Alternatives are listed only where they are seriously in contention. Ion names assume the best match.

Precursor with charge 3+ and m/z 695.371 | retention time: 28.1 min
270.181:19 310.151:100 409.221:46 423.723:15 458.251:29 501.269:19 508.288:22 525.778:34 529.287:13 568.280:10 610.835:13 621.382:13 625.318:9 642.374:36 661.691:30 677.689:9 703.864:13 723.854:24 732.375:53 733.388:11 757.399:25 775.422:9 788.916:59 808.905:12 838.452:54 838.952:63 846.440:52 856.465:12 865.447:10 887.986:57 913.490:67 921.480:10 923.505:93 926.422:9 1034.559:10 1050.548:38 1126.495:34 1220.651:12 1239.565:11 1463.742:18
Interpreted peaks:
310.15  b3
923.51  y18 2+
913.49  y8
838.95  y16 2+ isotope
788.92  y15 2+
887.99  y17 2+
838.45  y16 2+
732.38  y14 2+
846.44  b9-H2O
409.22  b4
1050.55  y9
642.37  y5
525.78  y9 2+
661.69  y19 3+
458.25  y3
757.40  y6
723.85  y14-NH3 2+
508.29  b5
270.18  int. AVV
1463.74  y14
423.72  b9-H2O 2+
529.29  y4
703.86  y13 2+
610.84  y11 2+
856.47  y7
1220.65  y11
1034.56  b11
921.48  b10
Top candidate: THAVVLGGEGLHGVDLAPWR 0.99
PTMs: none; Monoisotopic mass: 2083.0963 Da; Protein: Non-ribosomal peptide synthetase (MXAN_4296, Q1D4F2)

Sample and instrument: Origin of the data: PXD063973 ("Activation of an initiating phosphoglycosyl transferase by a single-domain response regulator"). Organism(s): Myxococcus xanthus DK 1622. Recorded for this sample: strain: DK1622 background; material: cells. Digest: trypsin. Instrument = Orbitrap Exploris 480; fragmentation = HCD.